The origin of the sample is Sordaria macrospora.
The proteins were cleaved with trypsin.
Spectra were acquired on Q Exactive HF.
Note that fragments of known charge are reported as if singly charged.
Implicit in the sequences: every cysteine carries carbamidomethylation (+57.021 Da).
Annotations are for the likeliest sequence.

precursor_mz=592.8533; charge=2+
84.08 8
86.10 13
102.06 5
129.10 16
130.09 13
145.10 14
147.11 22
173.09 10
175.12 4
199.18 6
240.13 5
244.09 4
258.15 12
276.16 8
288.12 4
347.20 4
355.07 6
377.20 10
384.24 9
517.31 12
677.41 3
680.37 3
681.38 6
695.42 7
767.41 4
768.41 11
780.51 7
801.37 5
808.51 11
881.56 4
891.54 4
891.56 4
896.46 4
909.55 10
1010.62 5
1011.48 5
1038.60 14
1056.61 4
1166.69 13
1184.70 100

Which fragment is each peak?
y1 +K: 147.11
y2 +E: 276.16
y3 +T: 377.20
b3 +LNR: 384.24
b6 +PLT: 695.42
b7 +L: 808.51
b8 +T: 909.55
b9 +E: 1038.60
y1-H2O: 129.10
y1-NH3: 130.09
y2-H2O: 258.15
b6-H2O: 677.41
b8-H2O: 891.54
a7: 780.51
a8: 881.56
precursor: 1184.70
imm K-NH3: 84.08
imm L/I: 86.10
imm E: 102.06

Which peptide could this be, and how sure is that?
LNRPLTLTEK (almost certain)

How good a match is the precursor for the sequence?
Computed m/z 592.8535, giving -0.4 ppm error.

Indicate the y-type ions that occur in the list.
y1, y2 and y3.

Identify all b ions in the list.
b3, b6, b7, b8 and b9.

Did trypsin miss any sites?
It has none.